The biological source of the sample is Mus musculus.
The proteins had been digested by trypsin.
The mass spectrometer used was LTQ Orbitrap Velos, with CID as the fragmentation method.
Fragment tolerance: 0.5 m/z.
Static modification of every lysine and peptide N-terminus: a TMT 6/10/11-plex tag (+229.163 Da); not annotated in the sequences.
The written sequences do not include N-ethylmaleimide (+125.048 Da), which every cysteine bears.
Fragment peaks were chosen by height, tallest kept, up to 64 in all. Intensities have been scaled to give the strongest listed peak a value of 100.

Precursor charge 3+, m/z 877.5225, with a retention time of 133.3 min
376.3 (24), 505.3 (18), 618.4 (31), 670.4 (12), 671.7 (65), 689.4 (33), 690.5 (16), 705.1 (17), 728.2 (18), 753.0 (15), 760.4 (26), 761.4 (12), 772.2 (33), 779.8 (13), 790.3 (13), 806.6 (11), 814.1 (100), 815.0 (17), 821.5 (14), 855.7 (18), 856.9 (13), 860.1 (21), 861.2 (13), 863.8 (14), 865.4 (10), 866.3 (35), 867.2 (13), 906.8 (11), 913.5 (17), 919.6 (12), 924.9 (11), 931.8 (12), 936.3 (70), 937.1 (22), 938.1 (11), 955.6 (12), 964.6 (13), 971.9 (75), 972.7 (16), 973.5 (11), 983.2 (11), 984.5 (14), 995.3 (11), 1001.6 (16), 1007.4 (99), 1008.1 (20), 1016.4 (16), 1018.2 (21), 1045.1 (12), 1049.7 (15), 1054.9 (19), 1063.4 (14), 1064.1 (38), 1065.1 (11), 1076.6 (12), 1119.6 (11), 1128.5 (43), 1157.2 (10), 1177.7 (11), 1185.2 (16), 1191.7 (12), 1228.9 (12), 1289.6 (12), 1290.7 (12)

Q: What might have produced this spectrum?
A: TKTPVQLDLGDMLAALEK
Est. probability: 99%
Other candidates: n/a

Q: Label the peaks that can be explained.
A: b11(2+) 814.1, b15(2+) 1007.4, b14(2+) or y16(2+) 971.9, b13(2+) 936.3, b8(2+) 671.7, b17(2+) 1128.5, b16(2+) 1064.1, y4 689.4, y3 618.4, y5 760.4, y1 376.3, y2 505.3, b9(2+) 728.2, y4 iso1 690.5, y10 1289.6, b2-H2O 670.4, y5 iso1 761.4, y10 iso1 1290.7, y8 1119.6

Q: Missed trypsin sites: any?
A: 1: after K2.

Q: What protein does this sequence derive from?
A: Selenocysteine insertion sequence-binding protein 2-like (Secisbp2l, Q6A098), residues 480 to 497.

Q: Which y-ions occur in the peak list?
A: y1, y2, y3, y4, y5, y8 and y10.